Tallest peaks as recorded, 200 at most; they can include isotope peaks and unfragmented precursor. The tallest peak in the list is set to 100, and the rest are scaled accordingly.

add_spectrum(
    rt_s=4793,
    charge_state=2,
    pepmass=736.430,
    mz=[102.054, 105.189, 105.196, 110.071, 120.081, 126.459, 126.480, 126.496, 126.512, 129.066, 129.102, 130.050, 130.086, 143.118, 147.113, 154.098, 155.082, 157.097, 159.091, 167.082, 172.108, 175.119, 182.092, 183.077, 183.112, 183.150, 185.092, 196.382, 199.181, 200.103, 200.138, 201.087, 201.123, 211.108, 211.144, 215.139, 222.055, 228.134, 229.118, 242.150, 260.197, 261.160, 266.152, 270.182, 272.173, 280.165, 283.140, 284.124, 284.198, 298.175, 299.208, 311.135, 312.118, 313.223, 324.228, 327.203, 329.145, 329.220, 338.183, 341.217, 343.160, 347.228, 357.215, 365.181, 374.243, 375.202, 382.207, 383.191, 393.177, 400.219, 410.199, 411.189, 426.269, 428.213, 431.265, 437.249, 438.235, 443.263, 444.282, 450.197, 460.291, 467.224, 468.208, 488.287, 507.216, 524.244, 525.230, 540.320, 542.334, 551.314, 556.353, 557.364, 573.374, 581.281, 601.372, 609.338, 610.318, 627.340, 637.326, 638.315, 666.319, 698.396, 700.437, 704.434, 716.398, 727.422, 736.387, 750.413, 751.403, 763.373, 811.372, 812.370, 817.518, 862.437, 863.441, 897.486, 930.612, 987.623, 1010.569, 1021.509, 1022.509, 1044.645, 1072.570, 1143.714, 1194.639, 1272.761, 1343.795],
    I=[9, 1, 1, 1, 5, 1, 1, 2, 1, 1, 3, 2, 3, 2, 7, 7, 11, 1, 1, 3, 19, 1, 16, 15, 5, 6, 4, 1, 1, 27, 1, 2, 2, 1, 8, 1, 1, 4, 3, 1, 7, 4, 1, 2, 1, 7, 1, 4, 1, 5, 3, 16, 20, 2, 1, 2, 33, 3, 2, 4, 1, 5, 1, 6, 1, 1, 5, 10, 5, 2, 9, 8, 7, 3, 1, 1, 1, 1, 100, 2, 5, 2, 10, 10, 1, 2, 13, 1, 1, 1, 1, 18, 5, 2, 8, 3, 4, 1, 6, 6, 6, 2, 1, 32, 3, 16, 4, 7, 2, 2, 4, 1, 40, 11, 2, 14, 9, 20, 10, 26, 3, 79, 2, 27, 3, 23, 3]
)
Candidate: QAEVGGIIFLPSIK, high
Modifications: none; Cleavages seen: 12 of 13; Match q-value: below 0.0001; Species: Sordaria macrospora; Observed mass: 1470.845 Da; Residues the ladder does not order: G6-I7
Marked peaks:
- 102.054: imm E
- 120.081: imm F
- 129.102: y1-18
- 130.086: y1-17
- 147.113: y1
- 157.097: int VG
- 167.082: int PS-18
- 172.108: a2
- 182.092: b2-18
- 183.077: b2-17
- 183.150: int LP-28
- 185.092: int PS
- 200.103: b2
- 201.087: int AE
- 211.108: int EV-18
- 211.144: int LP
- 228.134: int GGI
- 229.118: int EV
- 260.197: y2
- 261.160: int IF
- 280.165: int LPS-18
- 284.198: int GII
- 298.175: int LPS
- 311.135: b3-18
- 312.118: b3-17
- 327.203: int VGGI
- 329.145: b3
- 329.220: y3-18
- 341.217: int GGII
- 343.160: int EVGG
- 347.228: y3
- 374.243: int IIF
- 400.219: a4
- 410.199: b4-18
- 411.189: b4-17
- 426.269: y4-18
- 428.213: b4
- 431.265: int GIIF
- 444.282: y4
- 467.224: b5-18
- 468.208: b5-17
- 524.244: b6-18
- 525.230: b6-17
- 557.364: y5
- 637.326: b7-18
- 638.315: b7-17
- 704.434: y6
- 727.422: prec-18^2
- 750.413: b8-18
- 751.403: b8-17
- 817.518: y7
- 897.486: b9-18
- 987.623: y9
- 1010.569: b10-18
- 1044.645: y10
- 1143.714: y11
- 1272.761: y12
- 1343.795: y13
Likely co-fragmented peptide: VTHVNDPVPLLPLTEWGYR/3 at m/z 736.06, with y1 175.119, b2 201.123, b3 338.183, b4 437.249, y4 581.281, b6 666.319, b7 763.373, y6 811.372, b8 862.437, y8 1021.509

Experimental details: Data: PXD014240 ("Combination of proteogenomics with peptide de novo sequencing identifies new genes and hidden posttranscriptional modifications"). The material is from Sordaria macrospora. Sample details: strain: R19027 (wild type); genotype: wild type; genome: PRJNA391581; material: mycelium; time: 7 days; medium: BMM liquid medium; method: trypsin digestion, pH 8. Peptides were generated by digestion with trypsin.